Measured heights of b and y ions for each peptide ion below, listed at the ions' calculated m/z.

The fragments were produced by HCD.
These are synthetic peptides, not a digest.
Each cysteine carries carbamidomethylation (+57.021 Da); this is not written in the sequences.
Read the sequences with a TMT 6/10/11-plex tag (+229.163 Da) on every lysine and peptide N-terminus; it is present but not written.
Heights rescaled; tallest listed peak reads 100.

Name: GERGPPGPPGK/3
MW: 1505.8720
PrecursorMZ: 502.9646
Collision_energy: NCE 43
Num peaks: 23
265.679 20 y3 2+
286.671 24 b3 2+
287.192 6 b1
314.205 31 y4 2+
315.182 12 b4 2+
363.708 17 b5 2+
376.276 38 y1
412.235 7 b6 2+
416.234 19 b2
433.297 19 y2
439.768 12 y7 2+
440.746 30 b7 2+
489.272 20 b8 2+
530.350 100 y3
537.798 8 b9 2+
546.330 6 y9 2+
572.335 13 b3
627.403 51 y4
684.424 35 y5
781.477 24 y6
878.530 6 y7
880.484 20 b7
935.551 7 y8

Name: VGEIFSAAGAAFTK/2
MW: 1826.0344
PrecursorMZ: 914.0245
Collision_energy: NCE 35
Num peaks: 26
329.239 52 b1
376.276 56 y1
386.260 16 b2
477.323 49 y2
515.303 100 b3
624.392 42 y3
628.387 60 b4
695.429 38 y4
766.466 14 y5
775.455 52 b5
823.488 53 y6
862.487 37 b6
894.525 44 y7
933.524 31 b7
965.562 30 y8
1004.561 35 b8
1052.594 41 y9
1061.583 19 b9
1132.620 27 b10
1199.662 54 y10
1203.657 27 b11
1312.746 21 y11
1350.725 13 b12
1441.789 5 y12
1451.773 5 b13
1498.810 26 y13

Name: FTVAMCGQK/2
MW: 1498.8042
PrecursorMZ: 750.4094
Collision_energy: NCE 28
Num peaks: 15
376.276 63 y1
377.239 69 b1
478.286 57 b2
504.334 10 y2
561.356 40 y3
577.355 71 b3
648.392 68 b4
721.386 61 y4
779.432 27 b5
852.427 60 y5
923.464 100 y6
939.463 18 b6
1022.532 31 y7
1123.580 62 y8
1124.543 36 b8

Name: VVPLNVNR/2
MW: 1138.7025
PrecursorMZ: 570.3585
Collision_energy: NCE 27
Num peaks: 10
175.119 47 y1
329.239 83 b1
406.243 5 y7 2+
428.307 100 b2
638.444 24 b4
712.410 89 y6
752.487 31 b5
811.478 60 y7
851.555 18 b6
965.598 25 b7

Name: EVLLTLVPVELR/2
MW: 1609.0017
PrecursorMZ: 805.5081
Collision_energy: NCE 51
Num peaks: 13
175.119 45 y1
288.203 30 y2
359.213 100 b1
417.246 4 y3
458.281 61 b2
516.314 1 y4
571.365 57 b3
613.367 9 y5
684.449 26 b4
712.435 1 y6
785.497 12 b5
825.519 1 y7
898.581 1 b6

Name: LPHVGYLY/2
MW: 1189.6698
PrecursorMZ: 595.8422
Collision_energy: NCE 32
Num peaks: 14
182.081 5 y1
295.165 11 y2
338.721 20 b4 2+
343.254 19 b1
367.232 100 b5 2+
440.307 8 b2
448.763 67 b6 2+
505.305 19 b7 2+
577.366 55 b3
676.434 12 b4
733.456 13 b5
848.430 4 y7
896.519 10 b6
1009.603 2 b7

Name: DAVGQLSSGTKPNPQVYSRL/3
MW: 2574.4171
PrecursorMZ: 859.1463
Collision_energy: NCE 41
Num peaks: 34
288.203 4 y2
345.197 100 b1
375.235 11 y3
416.234 96 b2
515.303 65 b3
538.298 17 y4
572.324 37 b4
637.367 10 y5
700.383 74 b5
715.919 7 y10 2+
751.933 28 b11 2+
765.425 3 y6
766.443 3 y11 2+
794.954 5 y12 2+
800.459 2 b12 2+
813.467 24 b6
838.470 3 y13 2+
857.480 17 b13 2+
862.478 35 y7
881.986 5 y14 2+
900.499 14 b7
938.528 3 y15 2+
970.036 6 b15 2+
976.521 6 y8
987.531 6 b8
1031.068 3 y17 2+
1044.552 6 b9
1073.574 55 y9
1144.618 4 b18 2+
1145.600 8 b10
1430.832 4 y10
1588.901 4 y12
1675.933 2 y13
1762.965 3 y14

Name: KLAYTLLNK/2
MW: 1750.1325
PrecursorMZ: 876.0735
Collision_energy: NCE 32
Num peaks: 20
376.276 87 y1
490.319 71 y2
518.334 8 b5 2+
574.876 12 b6 2+
587.428 100 b1
603.403 41 y3
631.418 8 b7 2+
688.439 10 b8 2+
700.512 40 b2
716.487 27 y4
771.549 56 b3
817.534 38 y5
934.613 36 b4
980.598 39 y6
1035.660 30 b5
1051.635 43 y7
1148.744 38 b6
1164.719 57 y8
1261.828 35 b7
1375.871 32 b8

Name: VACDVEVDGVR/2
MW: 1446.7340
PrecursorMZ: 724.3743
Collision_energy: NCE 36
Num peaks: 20
175.119 22 y1
274.187 2 y2
329.239 24 b1
331.209 100 y3
400.276 11 b2
446.236 3 y4
545.304 10 y5
560.306 5 b3
674.347 4 y6
675.333 37 b4
773.415 24 y7
774.402 15 b5
888.442 3 y8
903.444 26 b6
1002.513 5 b7
1048.473 7 y9
1117.540 31 b8
1119.510 23 y10
1174.561 8 b9
1273.630 5 b10

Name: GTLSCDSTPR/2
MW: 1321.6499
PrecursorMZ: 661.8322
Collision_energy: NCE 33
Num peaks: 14
175.119 13 y1
272.172 15 y2
287.192 5 b1
388.239 9 b2
460.251 100 y4
501.323 8 b3
575.278 3 y5
588.355 7 b4
822.341 8 y7
863.413 77 b6
935.425 3 y8
950.445 9 b7
1036.473 3 y9
1051.493 16 b8